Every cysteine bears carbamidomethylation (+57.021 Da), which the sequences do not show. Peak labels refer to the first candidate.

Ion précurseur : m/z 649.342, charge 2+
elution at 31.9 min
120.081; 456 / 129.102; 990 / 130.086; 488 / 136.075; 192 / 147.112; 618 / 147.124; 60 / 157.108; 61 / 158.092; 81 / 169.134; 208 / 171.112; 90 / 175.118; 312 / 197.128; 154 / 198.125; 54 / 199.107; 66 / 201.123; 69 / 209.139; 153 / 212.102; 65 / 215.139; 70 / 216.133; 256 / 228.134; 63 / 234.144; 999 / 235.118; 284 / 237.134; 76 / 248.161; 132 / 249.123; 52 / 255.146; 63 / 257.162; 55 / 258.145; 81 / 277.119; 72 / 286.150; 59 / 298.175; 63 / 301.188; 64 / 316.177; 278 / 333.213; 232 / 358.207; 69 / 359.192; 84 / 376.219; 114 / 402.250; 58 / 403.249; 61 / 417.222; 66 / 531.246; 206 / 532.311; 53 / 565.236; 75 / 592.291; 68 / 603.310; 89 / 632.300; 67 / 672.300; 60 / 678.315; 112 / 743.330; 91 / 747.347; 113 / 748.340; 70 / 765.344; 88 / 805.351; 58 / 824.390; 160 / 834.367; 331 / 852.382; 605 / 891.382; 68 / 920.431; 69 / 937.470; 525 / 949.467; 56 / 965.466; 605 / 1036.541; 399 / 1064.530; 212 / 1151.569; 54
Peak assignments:
| m/z | ion |
|---|---|
| 147.112 | y1 +K |
| 234.144 | y2 +S |
| 333.213 | y3 +V |
| 531.246 | b5 |
| 678.315 | b6 +F |
| 765.344 | b7 +S |
| 852.382 | b8 +S |
| 965.466 | b9 +L |
| 1064.530 | b10 +V |
| 1151.569 | b11 +S |
| 129.102 | y1-H2O |
| 130.086 | y1-NH3 |
| 216.133 | y2-H2O |
| 1036.541 | y10-H2O |
| 747.347 | b7-H2O |
| 834.367 | b8-H2O |
| 824.390 | a8 |
| 937.470 | a9 |
| 201.123 | internal-SL |
| 120.081 | imm. F |
Top hit: RSETGFSSLVSK (99%)
Mods: none
Elemental formula: C55H92N16O20
Share of listed intensity explained: 64%
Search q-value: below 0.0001
Observed mass: 1296.669 Da
Order taken from the database: R1-G5

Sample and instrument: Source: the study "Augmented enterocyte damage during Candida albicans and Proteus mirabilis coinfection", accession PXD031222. The study covers Candida albicans and Proteus mirabilis HI4320. The sample: strain: HI4320; medium: KBM cell culture medium; treatment: none (unconditioned medium); time: 5 h. The proteins underwent trypsin digestion. Acquisition instrument: Q Exactive HF.